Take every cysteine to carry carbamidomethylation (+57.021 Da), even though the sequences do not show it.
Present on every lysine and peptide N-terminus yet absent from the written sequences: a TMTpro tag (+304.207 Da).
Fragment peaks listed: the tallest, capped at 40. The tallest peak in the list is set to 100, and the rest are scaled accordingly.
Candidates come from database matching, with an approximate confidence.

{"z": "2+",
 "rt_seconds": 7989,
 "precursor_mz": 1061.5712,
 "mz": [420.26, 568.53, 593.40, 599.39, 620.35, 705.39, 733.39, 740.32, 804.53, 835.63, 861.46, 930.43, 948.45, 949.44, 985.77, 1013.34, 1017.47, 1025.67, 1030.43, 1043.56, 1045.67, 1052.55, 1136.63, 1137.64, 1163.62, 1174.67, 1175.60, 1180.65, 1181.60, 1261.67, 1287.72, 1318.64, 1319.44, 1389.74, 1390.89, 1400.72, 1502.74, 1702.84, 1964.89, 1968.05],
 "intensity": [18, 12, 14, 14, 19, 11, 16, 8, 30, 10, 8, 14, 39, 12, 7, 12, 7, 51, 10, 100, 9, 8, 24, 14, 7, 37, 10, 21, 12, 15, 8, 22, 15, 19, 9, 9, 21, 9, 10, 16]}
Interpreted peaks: 593.40 y5 | 835.63 y7 | 1174.67 y10 | 1261.67 y11 | 1318.64 y12 | 1389.74 y13 | 1502.74 y14 | 1702.84 y16 | 420.26 b1 | 620.35 b3 | 733.39 b4 | 804.53 b5 | 861.46 b6 | 1045.67 b8 | 1287.72 b10 | 1400.72 b11 | 930.43 b7-H2O | 1017.47 a8 | 705.39 a4 or y6-NH3 | 948.45 y8 or b7 | 1052.55 p-H2O++ | 1175.60 y10 13C | 1390.89 y13 13C
Peptide call: DAELAGSPELLEFLGTR
Estimated confidence: 99%
Alternatives: none found
Formula: C88[13C]7H153N21[15N]2O31
Theoretical neutral mass: 2121.1278 Da
Mass error: +0.0 ppm
Bonds covered: 10 of 16
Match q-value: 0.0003
Protein's organism: Homo sapiens
Neutral mass: 2121.128 Da

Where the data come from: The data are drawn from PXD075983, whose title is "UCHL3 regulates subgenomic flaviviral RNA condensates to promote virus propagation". This one is from Homo sapiens. Sample details: strain: HEK293; material: streptavidin pulldown of cell lysate; extract: biotinylated proteins (BASU proximity labelling, streptavidin enrichment); mixed conditions: ZIKV sfRNA-BoxB or control RNA motif, Zika virus or mock infection. The protein sample was treated with trypsin for digestion. How were the spectra acquired? On Q Exactive HF, using CID. Fragment tolerance: 0.5 m/z.